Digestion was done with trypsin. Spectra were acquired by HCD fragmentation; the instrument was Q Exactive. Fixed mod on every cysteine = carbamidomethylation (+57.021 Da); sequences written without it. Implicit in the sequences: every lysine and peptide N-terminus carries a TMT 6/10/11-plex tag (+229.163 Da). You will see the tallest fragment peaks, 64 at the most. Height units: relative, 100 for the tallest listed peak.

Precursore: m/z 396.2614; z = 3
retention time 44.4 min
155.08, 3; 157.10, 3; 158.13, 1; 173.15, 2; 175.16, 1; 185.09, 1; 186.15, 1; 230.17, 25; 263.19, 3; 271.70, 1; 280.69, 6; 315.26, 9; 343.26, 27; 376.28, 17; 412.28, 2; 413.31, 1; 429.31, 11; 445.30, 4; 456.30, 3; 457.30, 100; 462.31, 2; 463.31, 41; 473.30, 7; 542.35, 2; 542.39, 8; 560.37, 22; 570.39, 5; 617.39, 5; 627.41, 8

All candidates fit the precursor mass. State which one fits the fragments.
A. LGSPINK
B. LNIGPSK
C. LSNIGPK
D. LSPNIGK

Selected: B, LNIGPSK.

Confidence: 99%
Fragment matches: 457.30 = b2 | 463.31 = y2 | 343.26 = b1 | 230.17 = whole tag | 560.37 = y3 | 376.28 = y1 | 429.31 = a2 | 315.26 = a1 | 627.41 = b4 | 542.39 = a3 | 280.69 = y3^2+ | 570.39 = b3 | 617.39 = y4 | 445.30 = y2-H2O | 155.08 = int(GP) | 157.10 = int(PS-CO) | 542.35 = y3-H2O | 185.09 = int(PS)